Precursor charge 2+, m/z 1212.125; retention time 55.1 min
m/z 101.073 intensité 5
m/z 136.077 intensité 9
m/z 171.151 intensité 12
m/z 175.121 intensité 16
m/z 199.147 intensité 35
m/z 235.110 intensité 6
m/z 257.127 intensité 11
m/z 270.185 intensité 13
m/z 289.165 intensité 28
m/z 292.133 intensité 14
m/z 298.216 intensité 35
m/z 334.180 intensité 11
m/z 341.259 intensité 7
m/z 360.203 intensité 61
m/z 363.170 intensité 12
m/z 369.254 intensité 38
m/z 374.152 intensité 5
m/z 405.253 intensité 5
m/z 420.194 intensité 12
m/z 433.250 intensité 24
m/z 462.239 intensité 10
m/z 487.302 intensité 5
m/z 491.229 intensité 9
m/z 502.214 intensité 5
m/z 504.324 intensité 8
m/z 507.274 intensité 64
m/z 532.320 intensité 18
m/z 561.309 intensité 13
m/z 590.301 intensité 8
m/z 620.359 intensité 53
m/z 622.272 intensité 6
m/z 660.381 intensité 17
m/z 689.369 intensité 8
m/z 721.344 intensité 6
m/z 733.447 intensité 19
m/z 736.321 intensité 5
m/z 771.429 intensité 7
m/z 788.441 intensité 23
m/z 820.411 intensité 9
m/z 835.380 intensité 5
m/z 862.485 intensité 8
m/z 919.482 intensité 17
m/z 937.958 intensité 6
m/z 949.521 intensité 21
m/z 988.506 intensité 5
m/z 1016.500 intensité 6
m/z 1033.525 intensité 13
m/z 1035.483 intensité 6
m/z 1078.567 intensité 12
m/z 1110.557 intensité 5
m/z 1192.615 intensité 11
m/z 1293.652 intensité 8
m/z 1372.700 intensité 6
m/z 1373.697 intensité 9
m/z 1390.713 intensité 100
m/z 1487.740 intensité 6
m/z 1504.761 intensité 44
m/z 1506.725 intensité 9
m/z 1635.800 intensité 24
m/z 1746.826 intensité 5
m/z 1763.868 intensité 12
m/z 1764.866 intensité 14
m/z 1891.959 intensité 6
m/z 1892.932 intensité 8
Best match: VVVAYQQMNPTNESEILFANR (firm, 99%)
Modified residues: none | Cleavages seen: 19 of 20 | Neutral mass: 2422.235 Da
Peak assignments:
m/z 101.073 intensité 5 <immonium Q>
m/z 136.077 intensité 9 <immonium Y>
m/z 171.151 intensité 12 <a2>
m/z 175.121 intensité 16 <y1>
m/z 199.147 intensité 35 <b2>
m/z 235.110 intensité 6 <AY internal>
m/z 257.127 intensité 11 <QQ internal>
m/z 270.185 intensité 13 <VVA internal>
m/z 289.165 intensité 28 <y2>
m/z 292.133 intensité 14 <YQ internal>
m/z 298.216 intensité 35 <b3>
m/z 334.180 intensité 11 <VAY internal>
m/z 341.259 intensité 7 <a4>
m/z 360.203 intensité 61 <y3>
m/z 363.170 intensité 12 <AYQ internal>
m/z 369.254 intensité 38 <b4>
m/z 374.152 intensité 5 <QMN internal>
m/z 405.253 intensité 5 <unassigned>
m/z 420.194 intensité 12 <YQQ internal>
m/z 433.250 intensité 24 <VVAY internal>
m/z 462.239 intensité 10 <VAYQ internal>
m/z 487.302 intensité 5 <unassigned>
m/z 491.229 intensité 9 <AYQQ internal>
m/z 502.214 intensité 5 <QQMN internal>
m/z 504.324 intensité 8 <a5>
m/z 507.274 intensité 64 <y4>
m/z 532.320 intensité 18 <b5>
m/z 561.309 intensité 13 <unassigned>
m/z 590.301 intensité 8 <unassigned>
m/z 620.359 intensité 53 <y5>
m/z 622.272 intensité 6 <unassigned>
m/z 660.381 intensité 17 <b6>
m/z 689.369 intensité 8 <unassigned>
m/z 721.344 intensité 6 <unassigned>
m/z 733.447 intensité 19 <y6>
m/z 736.321 intensité 5 <unassigned>
m/z 771.429 intensité 7 <unassigned>
m/z 788.441 intensité 23 <b7>
m/z 820.411 intensité 9 <unassigned>
m/z 835.380 intensité 5 <unassigned>
m/z 862.485 intensité 8 <y7>
m/z 919.482 intensité 17 <b8>
m/z 937.958 intensité 6 <y16-NH3++>
m/z 949.521 intensité 21 <y8>
m/z 988.506 intensité 5 <unassigned>
m/z 1016.500 intensité 6 <b9-NH3>
m/z 1033.525 intensité 13 <b9>
m/z 1035.483 intensité 6 <unassigned>
m/z 1078.567 intensité 12 <y9>
m/z 1110.557 intensité 5 <unassigned>
m/z 1192.615 intensité 11 <y10>
m/z 1293.652 intensité 8 <y11>
m/z 1372.700 intensité 6 <y12-H2O>
m/z 1373.697 intensité 9 <y12-NH3>
m/z 1390.713 intensité 100 <y12>
m/z 1487.740 intensité 6 <y13-NH3>
m/z 1504.761 intensité 44 <y13>
m/z 1506.725 intensité 9 <unassigned>
m/z 1635.800 intensité 24 <y14>
m/z 1746.826 intensité 5 <y15-NH3>
m/z 1763.868 intensité 12 <y15>
m/z 1764.866 intensité 14 <y15 13C>
m/z 1891.959 intensité 6 <unassigned>
m/z 1892.932 intensité 8 <unassigned>

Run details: The sample: material: bacterial cells; medium: meat simulation medium; time: exponential growth phase. Proteolytic enzyme: trypsin. The spectra come from Q Exactive HF-X, and fragmentation was by HCD.